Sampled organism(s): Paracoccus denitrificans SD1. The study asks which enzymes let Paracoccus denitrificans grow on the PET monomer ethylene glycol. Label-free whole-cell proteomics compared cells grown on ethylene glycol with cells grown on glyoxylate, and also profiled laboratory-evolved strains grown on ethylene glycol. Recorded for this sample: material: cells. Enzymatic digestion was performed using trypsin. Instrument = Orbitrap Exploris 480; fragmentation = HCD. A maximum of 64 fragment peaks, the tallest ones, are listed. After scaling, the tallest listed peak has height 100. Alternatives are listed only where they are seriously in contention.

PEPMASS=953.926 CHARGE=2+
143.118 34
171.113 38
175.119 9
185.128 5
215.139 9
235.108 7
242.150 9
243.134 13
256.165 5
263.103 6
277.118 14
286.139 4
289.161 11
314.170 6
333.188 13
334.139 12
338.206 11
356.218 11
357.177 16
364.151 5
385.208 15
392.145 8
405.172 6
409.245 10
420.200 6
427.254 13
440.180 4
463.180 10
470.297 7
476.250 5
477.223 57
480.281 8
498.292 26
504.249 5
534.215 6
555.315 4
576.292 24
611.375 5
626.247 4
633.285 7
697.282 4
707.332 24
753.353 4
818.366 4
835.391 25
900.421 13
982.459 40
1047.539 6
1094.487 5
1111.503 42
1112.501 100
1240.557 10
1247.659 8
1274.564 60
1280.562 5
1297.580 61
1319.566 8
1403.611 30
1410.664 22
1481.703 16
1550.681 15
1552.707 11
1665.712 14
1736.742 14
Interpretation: AVADFEYEFQMVGMNR
Assignment confidence: 0.99
Next best: none
Chemical formula: C84H123N21O26S2
Calculated monoisotopic mass: 1905.8390 Da
Explained intensity: 55%
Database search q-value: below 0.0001
Protein's organism: Paracoccus denitrificans
Measured neutral mass: 1905.837 Da
Order taken from the database: A1-V2
Marked peaks:
1274.564  y10
477.223  y4
1111.503  y9
982.459  y8
171.113  b2
143.118  a2
1403.611  y11
835.391  y7
707.332  y6
576.292  y5
357.177  b4
1550.681  y12
277.118  int(FE)
1736.742  y14
1665.712  y13
334.139  int(ADF)
289.161  y2
463.180  int(ADFE)
175.119  y1
242.150  b3
392.145  int(DFE)
633.285  b6
235.108  int(DF-CO)
420.200  y3
263.103  int(DF)
504.249  b5
476.250  a5
440.180  int(FEY)
818.366  y7-NH3
286.139  int(VAD)
Looks chimeric with: EILAAIGQPDFSAFDTGR/2 at m/z 954.48, with b2 243.134, y3 333.188, b3 356.218, b4 427.254, b5 498.292, b6 611.375, y7 753.353, y8 900.421, y10 1112.501, y11 1240.557, y12 1297.580, y13 1410.664, y14 1481.703